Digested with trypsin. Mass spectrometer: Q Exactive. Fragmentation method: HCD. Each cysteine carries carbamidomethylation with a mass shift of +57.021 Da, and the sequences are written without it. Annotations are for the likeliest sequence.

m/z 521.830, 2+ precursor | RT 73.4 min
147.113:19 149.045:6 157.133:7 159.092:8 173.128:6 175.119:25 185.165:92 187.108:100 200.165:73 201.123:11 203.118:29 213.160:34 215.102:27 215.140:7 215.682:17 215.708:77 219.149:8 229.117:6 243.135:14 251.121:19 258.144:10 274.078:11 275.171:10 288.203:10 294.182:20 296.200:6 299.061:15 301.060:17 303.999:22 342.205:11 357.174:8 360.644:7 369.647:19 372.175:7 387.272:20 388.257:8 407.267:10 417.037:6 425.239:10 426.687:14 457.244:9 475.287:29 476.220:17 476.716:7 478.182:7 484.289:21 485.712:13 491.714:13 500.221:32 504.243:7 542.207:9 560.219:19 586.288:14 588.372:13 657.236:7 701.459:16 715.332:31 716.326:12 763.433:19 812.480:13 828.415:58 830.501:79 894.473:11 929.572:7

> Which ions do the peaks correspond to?
147.11  y1
275.17  y2
388.26  y3
475.29  y4
588.37  y5
701.46  y6
830.50  y7
929.57  y8
213.16  b2
342.21  b3
258.14  y2-NH3
812.48  y7-H2O
185.17  a2

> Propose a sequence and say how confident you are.
1. LVELISLQK: firm
Apparently also in the isolation window: DVIEEYFK, 2+, precursor 521.76. Ions: b2 215.10, y2 294.18, y3 457.24, y4 586.29, y5 715.33, y6 828.42